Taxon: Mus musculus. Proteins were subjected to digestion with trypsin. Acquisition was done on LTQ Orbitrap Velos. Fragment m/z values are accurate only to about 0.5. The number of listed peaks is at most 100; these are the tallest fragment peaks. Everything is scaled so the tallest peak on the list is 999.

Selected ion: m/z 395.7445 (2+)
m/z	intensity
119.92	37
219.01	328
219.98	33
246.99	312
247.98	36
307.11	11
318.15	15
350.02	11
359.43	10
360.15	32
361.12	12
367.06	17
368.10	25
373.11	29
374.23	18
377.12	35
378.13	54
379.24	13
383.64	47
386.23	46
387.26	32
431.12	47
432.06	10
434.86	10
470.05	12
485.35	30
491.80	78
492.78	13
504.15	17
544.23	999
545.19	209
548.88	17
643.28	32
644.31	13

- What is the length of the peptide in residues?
  It contains 7 residues.

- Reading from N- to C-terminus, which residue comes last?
  Lysine (K).

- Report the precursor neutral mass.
  789.474 Da; that is (m/z − 1.00728) times 2.

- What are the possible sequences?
  M(ox)VLGKVK - fairly confident

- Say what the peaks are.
  119.92 (a1), 219.01 (a2), 246.99 (b2), 360.15 (b3), 431.12 (y4), 432.06 (y4 M+1), 544.23 (y5), 643.28 (y6)

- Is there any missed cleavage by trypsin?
  1 (after K5).

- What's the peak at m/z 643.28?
  m/z 643.28 represents y6, namely the last 6 residues (VLGKVK), charge 1+.